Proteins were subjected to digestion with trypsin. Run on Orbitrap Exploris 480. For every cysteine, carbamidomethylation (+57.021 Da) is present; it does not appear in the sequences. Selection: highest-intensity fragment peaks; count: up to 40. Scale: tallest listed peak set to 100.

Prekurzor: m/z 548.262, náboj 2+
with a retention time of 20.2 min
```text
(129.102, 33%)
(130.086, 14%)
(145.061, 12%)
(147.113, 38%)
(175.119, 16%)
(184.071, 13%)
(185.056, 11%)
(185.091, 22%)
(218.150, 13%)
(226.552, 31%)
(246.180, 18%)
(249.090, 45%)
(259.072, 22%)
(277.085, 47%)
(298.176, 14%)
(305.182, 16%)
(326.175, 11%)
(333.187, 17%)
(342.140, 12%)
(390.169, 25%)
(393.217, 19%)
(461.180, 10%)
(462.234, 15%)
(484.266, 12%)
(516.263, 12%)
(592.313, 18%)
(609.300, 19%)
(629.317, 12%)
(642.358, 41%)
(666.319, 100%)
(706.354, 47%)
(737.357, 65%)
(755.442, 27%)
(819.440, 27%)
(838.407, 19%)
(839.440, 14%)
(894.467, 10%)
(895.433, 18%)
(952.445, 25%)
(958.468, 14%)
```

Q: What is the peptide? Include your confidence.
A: M(+15.99)EINAQM(+15.99)VK
Assignment confidence: very strong, 99%

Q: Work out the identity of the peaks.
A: y1-H2O = 129.102, y1-NH3 = 130.086, y1 = 147.113, y2 = 246.180, a2 = 249.090, b2-H2O = 259.072, b2 = 277.085, b3 = 390.169, y3 = 393.217, NAQM(+15.99) internal = 461.180, precursor-CH4SO 2+ = 516.263, y5 = 592.313, y6-CH4SO = 642.358, y6 = 706.354, y7-CH4SO = 755.442, y7 = 819.440

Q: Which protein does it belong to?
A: Elongation factor Ts (tsf, H9UB54), residues 1 to 9.

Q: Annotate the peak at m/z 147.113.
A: m/z: 147.113 | Ion: y1 | Description: the last residue (K), charge 1+

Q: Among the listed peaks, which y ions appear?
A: y1, y2, y3, y5, y6 and y7.

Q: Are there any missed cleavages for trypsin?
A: There are none.